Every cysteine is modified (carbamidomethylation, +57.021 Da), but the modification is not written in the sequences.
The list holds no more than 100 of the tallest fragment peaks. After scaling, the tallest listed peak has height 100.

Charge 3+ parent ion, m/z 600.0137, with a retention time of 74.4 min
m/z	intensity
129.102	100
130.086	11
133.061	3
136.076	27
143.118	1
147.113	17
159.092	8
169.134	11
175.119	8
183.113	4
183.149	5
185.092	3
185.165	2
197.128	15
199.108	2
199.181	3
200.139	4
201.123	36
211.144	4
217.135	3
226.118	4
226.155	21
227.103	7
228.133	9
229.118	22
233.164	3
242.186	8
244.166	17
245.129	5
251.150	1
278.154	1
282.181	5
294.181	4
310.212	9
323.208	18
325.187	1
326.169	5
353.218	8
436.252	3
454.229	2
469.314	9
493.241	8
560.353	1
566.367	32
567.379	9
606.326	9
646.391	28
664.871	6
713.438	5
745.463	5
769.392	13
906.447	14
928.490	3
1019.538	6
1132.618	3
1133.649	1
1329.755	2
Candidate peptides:
1) LKVEPVLLHYLSQMK, probability 0.99
Modifications: none
Precursor error: -1.7 ppm
Explained intensity: 42%
Bonds covered: 10 of 14
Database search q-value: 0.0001
Order taken from the database: L1-K2, V3-E4, P5-V6, S12-Q13
Ions assigned: 147.113 y1+; 278.154 y2+; 493.241 y4+; 606.326 y5+; 769.392 y6+; 906.447 y7+; 1019.538 y8+; 1132.618 y9+; 664.871 y11++; 242.186 b2+; 129.102 y1-H2O+; 130.086 y1-NH3+; 310.212 int PVL; 326.169 int VEP; 560.353 int PVLLH; 136.076 imm Y

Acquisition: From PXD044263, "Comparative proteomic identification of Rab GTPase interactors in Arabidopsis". The sample under study is from Arabidopsis thaliana. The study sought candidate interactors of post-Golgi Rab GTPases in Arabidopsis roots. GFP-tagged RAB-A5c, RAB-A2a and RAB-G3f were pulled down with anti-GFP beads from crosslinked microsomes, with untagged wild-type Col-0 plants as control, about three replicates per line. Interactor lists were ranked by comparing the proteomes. Experimental condition: strain: Col-0; material: roots; treatment: naphthyl acetic acid; dose: 5 µM; time: 3 days after treatment (17 days growth); medium: 0.3x Murashige and Skoog, 1% sucrose, liquid; extract: anti-GFP co-immunoprecipitation of crosslinked microsomes. Digestion enzyme: trypsin. The instrument was Q Exactive.